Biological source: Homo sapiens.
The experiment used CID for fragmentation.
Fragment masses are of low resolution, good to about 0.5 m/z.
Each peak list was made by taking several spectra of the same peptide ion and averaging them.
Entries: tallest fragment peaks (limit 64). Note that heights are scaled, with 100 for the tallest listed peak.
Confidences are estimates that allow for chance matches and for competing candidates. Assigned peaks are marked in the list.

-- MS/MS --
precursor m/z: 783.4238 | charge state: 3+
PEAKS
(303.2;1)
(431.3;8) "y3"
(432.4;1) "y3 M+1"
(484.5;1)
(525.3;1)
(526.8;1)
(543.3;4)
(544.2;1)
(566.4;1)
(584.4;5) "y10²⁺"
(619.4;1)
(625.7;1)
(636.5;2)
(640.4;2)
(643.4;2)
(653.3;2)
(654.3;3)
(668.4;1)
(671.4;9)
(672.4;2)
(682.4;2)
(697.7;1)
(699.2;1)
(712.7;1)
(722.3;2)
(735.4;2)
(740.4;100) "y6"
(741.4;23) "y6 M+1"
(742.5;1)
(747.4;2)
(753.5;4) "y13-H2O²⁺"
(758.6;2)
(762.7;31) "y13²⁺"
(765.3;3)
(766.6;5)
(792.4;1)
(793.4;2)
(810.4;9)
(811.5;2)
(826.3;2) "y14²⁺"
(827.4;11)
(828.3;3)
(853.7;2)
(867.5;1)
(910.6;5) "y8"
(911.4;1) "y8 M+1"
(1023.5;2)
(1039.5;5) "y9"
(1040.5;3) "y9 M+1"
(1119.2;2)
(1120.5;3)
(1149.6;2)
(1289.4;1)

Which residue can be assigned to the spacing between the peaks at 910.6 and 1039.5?
With a residue mass of 129.0, glutamate (E) matches the gap of 128.9.

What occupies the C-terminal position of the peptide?
Residue: arginine (R).

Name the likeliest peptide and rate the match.
(+42.01)-IENVKAKIQDKEGIPPDQQR [0.98]